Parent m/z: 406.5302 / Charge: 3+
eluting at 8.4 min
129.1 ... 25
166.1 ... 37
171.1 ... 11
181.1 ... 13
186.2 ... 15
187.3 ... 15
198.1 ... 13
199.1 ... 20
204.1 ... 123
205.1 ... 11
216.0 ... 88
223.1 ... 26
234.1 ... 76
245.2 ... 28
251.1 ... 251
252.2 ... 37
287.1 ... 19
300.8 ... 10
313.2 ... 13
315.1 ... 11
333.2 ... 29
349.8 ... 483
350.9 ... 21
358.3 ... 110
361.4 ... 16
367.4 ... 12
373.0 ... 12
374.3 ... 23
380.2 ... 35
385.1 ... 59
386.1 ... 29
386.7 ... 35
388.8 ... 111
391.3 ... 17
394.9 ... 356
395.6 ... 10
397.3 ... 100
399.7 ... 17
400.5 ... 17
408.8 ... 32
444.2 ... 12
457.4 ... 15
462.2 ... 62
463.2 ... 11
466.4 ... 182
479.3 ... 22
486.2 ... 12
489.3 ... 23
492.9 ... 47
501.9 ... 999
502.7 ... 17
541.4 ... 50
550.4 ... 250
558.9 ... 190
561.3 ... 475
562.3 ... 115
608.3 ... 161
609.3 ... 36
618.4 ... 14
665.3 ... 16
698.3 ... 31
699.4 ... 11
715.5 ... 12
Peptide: TNADTPEDARK
P(correct): 99%
PTMs: none
Chemical formula: C48H80N16O21
Calculated mass: 1216.5684 Da
Share of listed intensity explained: 34%
Cleavages seen: 7 of 10
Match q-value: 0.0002
Identified fragments:
129.1 ... 25 = y1-H2O
166.1 ... 37 = unknown
171.1 ... 11 = unknown
181.1 ... 13 = unknown
186.2 ... 15 = unknown
187.3 ... 15 = unknown
198.1 ... 13 = unknown
199.1 ... 20 = unknown
204.1 ... 123 = unknown
205.1 ... 11 = unknown
216.0 ... 88 = b2
223.1 ... 26 = unknown
234.1 ... 76 = unknown
245.2 ... 28 = y4++
251.1 ... 251 = unknown
252.2 ... 37 = unknown
287.1 ... 19 = unknown
300.8 ... 10 = unknown
313.2 ... 13 = unknown
315.1 ... 11 = unknown
333.2 ... 29 = unknown
349.8 ... 483 = unknown
350.9 ... 21 = unknown
358.3 ... 110 = y6++
361.4 ... 16 = unknown
367.4 ... 12 = unknown
373.0 ... 12 = unknown
374.3 ... 23 = y3
380.2 ... 35 = unknown
385.1 ... 59 = b4-NH3
386.1 ... 29 = unknown
386.7 ... 35 = unknown
388.8 ... 111 = unknown
391.3 ... 17 = unknown
394.9 ... 356 = unknown
395.6 ... 10 = unknown
397.3 ... 100 = unknown
399.7 ... 17 = unknown
400.5 ... 17 = unknown
408.8 ... 32 = y7++
444.2 ... 12 = unknown
457.4 ... 15 = unknown
462.2 ... 62 = unknown
463.2 ... 11 = unknown
466.4 ... 182 = y8++
479.3 ... 22 = unknown
486.2 ... 12 = unknown
489.3 ... 23 = y4
492.9 ... 47 = unknown
501.9 ... 999 = y9++
502.7 ... 17 = unknown
541.4 ... 50 = unknown
550.4 ... 250 = unknown
558.9 ... 190 = y10++
561.3 ... 475 = unknown
562.3 ... 115 = unknown
608.3 ... 161 = unknown
609.3 ... 36 = unknown
618.4 ... 14 = unknown
665.3 ... 16 = unknown
698.3 ... 31 = unknown
699.4 ... 11 = unknown
715.5 ... 12 = unknown

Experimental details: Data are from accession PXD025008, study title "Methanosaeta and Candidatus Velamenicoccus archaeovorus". Sample conditions: run type: fraction series; organism: Methanosaeta and Candidatus Velamenicoccus archaeovorus (enrichment culture); material: cells; medium: methanogenic medium with limonene as carbon source; extract: 10 000 S pellet (10kS cells); fraction: gel slice 04. Digested with trypsin. MS/MS on LTQ Orbitrap Velos, fragmentation by CID. Low-resolution MS/MS; allow 0.5 m/z on fragment masses.